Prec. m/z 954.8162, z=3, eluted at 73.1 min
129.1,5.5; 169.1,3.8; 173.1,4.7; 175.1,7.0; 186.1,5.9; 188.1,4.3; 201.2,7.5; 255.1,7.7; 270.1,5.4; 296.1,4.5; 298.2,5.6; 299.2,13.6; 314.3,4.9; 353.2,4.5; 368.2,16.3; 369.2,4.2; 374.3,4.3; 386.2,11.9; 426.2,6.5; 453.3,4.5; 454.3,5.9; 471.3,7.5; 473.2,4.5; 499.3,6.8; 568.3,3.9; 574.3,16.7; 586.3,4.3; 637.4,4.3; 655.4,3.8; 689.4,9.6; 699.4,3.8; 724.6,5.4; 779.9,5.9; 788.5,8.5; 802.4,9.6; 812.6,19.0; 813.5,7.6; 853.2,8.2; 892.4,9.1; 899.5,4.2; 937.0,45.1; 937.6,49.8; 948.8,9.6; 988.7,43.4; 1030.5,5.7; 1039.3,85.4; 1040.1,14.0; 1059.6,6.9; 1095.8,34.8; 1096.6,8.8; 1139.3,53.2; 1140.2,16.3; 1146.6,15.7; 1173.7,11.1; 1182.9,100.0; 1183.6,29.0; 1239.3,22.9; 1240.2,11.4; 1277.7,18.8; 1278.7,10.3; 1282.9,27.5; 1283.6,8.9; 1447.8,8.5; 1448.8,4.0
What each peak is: 175.1 = y1; 299.2 = b3; 368.2 = b4-H2O; 374.3 = y3; 386.2 = b4; 471.3 = a5; 499.3 = b5; 568.3 = b6-H2O; 574.3 = y5; 586.3 = b6; 655.4 = b7-H2O; 689.4 = y6; 699.4 = b14-H2O^2+; 724.6 = y13^2+; 788.5 = y14^2+; 802.4 = y7; 853.2 = y15^2+; 937.0 = y17^2+; 948.8 = precursor-H2O^3+; 988.7 = y18^2+; 1039.3 = y19^2+; 1059.6 = y9; 1095.8 = y20^2+; 1139.3 = y21^2+; 1146.6 = y10; 1173.7 = y22-H2O^2+; 1182.9 = y22^2+; 1239.3 = y23^2+; 1277.7 = y11; 1278.7 = y11 isotope; 1282.9 = y24^2+; 1447.8 = y13; 1448.8 = y13 isotope
Best candidate: IGQSLSSLTCPAEQGIMSEKLDSLQAR
Confidence in the match: near certain, 99%
Close rivals: none found
Modifications: none | Monoisotopic mass: 2861.4263 Da | Precursor error: +0.2 ppm | Share of listed intensity explained: 69% | Cleavages seen: 19 of 26 | Protein: Microtubule-actin cross-linking factor 1, isoforms 6/7 (Macf1, Q69ZZ9) | Protein positions: 1329-1355 | Protein's organism: Mus musculus | Neutral mass: 2861.427 Da | Order not fixed by the main ion series: I1-Q3, P11-A12, G15-I16, E19-K20, S23-L24, Q25-A26

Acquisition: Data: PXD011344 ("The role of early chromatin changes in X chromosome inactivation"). The sample derives from Mus musculus. Nuclear extracts, anti-FLAG M2 magnetic bead IP, on-bead trypsin/LysC digestion, C18 StageTip desalting; nano-LC on 50 cm C18 column, 100 min gradient, Orbitrap Fusion with HCD fragmentation and ion trap MS2; label-free quantification. Conditions of this sample: strain: TX1072 female embryonic stem cell line or derived clone; material: embryonic stem cell nuclear extract; extract: anti-FLAG immunoprecipitation, on-bead digest. The protein sample was treated with trypsin for digestion. Recorded with HCD fragmentation (instrument: Orbitrap Fusion). The fragment scans are low resolution (about ±0.5 m/z).